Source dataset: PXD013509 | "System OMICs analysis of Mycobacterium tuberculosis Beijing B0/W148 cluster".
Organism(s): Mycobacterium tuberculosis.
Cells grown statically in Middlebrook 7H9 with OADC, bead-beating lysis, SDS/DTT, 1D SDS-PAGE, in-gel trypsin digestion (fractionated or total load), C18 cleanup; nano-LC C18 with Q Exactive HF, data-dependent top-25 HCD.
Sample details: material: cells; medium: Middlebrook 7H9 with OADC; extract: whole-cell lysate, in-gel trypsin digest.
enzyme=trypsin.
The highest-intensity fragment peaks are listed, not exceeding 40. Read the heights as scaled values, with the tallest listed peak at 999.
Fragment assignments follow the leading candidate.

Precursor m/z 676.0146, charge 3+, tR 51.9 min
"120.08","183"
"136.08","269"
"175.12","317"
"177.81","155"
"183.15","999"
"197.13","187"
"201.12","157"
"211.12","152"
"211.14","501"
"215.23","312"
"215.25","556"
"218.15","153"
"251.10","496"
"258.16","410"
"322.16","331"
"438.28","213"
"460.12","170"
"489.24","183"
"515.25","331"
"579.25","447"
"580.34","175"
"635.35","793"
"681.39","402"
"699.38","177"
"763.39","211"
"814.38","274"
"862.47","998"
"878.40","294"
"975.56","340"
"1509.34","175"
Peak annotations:
mz,ion
175.12,y1
183.15,a2
211.14,b2
258.16,y2-CH4SO
322.16,y2
438.28,b4
515.25,y5-CH4SO
579.25,y5
580.34,b6
681.39,b7
699.38,y7-CH4SO
763.39,y7
878.40,y8
Sequence: LPQVAATPEQIDALAADM[Oxidation]R
Probability: 99%
Alternative assignments: none
Modifications: oxidation on M18
Chemical formula: C86H144N24O30S
Backbone bonds with an ion: 9 of 18
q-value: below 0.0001
Species: Mycobacterium tuberculosis
Neutral mass: 2025.022 Da